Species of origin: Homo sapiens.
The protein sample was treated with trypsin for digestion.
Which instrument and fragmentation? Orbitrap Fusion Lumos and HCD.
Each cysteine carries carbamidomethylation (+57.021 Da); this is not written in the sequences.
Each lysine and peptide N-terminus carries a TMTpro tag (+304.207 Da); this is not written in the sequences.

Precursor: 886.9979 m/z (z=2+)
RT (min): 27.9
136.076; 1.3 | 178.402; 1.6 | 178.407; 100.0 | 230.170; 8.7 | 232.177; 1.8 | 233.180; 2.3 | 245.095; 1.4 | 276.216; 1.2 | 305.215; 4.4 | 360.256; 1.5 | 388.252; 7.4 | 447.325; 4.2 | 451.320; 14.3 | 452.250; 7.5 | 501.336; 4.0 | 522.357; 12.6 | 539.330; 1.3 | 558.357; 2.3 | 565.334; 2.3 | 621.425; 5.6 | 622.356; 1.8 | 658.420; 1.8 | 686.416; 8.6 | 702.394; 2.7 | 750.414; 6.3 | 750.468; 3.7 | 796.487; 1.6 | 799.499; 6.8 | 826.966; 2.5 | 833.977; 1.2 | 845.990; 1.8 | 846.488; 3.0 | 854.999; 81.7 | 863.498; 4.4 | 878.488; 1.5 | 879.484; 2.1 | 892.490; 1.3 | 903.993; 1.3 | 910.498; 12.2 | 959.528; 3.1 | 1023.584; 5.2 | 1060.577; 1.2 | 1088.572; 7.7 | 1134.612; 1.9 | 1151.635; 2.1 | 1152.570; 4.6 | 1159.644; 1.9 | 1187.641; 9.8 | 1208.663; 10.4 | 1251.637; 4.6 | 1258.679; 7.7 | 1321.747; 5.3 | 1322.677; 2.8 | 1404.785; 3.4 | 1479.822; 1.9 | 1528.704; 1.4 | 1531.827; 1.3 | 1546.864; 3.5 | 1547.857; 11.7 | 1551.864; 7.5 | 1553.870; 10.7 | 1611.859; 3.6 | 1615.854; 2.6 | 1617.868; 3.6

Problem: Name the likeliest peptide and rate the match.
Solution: M(ox)IGQICEVAK, firm

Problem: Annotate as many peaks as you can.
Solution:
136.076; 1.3 ? | 178.402; 1.6 ? | 178.407; 100.0 ? | 230.170; 8.7 ? | 232.177; 1.8 ? | 233.180; 2.3 ? | 245.095; 1.4 ? | 276.216; 1.2 ? | 305.215; 4.4 whole tag | 360.256; 1.5 ? | 388.252; 7.4 ? | 447.325; 4.2 ? | 451.320; 14.3 y1+ | 452.250; 7.5 b1+ | 501.336; 4.0 b2-CH4SO+ | 522.357; 12.6 y2+ | 539.330; 1.3 ? | 558.357; 2.3 b3-CH4SO+ | 565.334; 2.3 b2+ | 621.425; 5.6 y3+ | 622.356; 1.8 b3+ | 658.420; 1.8 ? | 686.416; 8.6 b4-CH4SO+ | 702.394; 2.7 ? | 750.414; 6.3 b4+ | 750.468; 3.7 y4+ | 796.487; 1.6 ? | 799.499; 6.8 b5-CH4SO+ | 826.966; 2.5 ? | 833.977; 1.2 ? | 845.990; 1.8 ? | 846.488; 3.0 ? | 854.999; 81.7 parent-CH4SO++ | 863.498; 4.4 b5+ | 878.488; 1.5 parent-NH3++ | 879.484; 2.1 ? | 892.490; 1.3 y5-H2O+ | 903.993; 1.3 ? | 910.498; 12.2 y5+ | 959.528; 3.1 b6-CH4SO+ | 1023.584; 5.2 y6+ | 1060.577; 1.2 ? | 1088.572; 7.7 b7-CH4SO+ | 1134.612; 1.9 y7-NH3+ | 1151.635; 2.1 y7+ | 1152.570; 4.6 b7+ | 1159.644; 1.9 ? | 1187.641; 9.8 b8-CH4SO+ | 1208.663; 10.4 y8+ | 1251.637; 4.6 b8+ | 1258.679; 7.7 b9-CH4SO+ | 1321.747; 5.3 y9+ | 1322.677; 2.8 b9+ | 1404.785; 3.4 ? | 1479.822; 1.9 ? | 1528.704; 1.4 ? | 1531.827; 1.3 ? | 1546.864; 3.5 ? | 1547.857; 11.7 ? | 1551.864; 7.5 ? | 1553.870; 10.7 ? | 1611.859; 3.6 ? | 1615.854; 2.6 ? | 1617.868; 3.6 ?

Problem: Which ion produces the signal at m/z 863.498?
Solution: The peak at m/z 863.498 belongs to b5+, i.e. the first 5 residues (MIGQI), charge 1+.

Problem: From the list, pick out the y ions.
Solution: y1, y2, y3, y4, y5, y6, y7, y8 and y9.

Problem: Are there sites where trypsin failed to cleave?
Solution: No, none.

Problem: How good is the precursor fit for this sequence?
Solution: With a calculated m/z of 886.9984, the error comes to -0.5 ppm.